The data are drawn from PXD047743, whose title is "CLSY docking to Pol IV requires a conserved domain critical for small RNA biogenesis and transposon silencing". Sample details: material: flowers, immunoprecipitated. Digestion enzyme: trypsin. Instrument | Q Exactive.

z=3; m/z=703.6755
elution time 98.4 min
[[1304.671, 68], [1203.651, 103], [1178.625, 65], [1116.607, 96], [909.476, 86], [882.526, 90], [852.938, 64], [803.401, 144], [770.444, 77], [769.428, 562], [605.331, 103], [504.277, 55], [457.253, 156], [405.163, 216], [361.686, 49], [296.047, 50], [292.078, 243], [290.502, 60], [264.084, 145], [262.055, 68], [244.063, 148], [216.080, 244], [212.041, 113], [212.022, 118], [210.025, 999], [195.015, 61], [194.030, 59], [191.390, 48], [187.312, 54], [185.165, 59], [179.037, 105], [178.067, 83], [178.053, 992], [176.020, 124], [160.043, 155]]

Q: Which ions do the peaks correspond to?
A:
264.084,a2
292.078,b2
405.163,b3
457.253,y4
769.428,y7
803.401,y15 2+
852.938,y16 2+
882.526,y8
909.476,y17 2+
1116.607,y10
1203.651,y11
1304.671,y12

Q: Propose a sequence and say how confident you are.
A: C(+57.02)MLVDGETSSFLPSKPQGR (99%)

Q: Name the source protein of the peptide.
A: TMPIT-like protein (AXX17_At4g11700, A0A178V3Y1), residues 76 to 94; the same sequence is also encoded elsewhere (other genes: 5).

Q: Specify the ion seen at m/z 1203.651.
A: The peak at m/z 1203.651 belongs to y11, i.e. the last 11 residues (SSFLPSKPQGR), charge 1+.

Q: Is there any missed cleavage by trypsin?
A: No site was missed.

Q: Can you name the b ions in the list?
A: b2 and b3.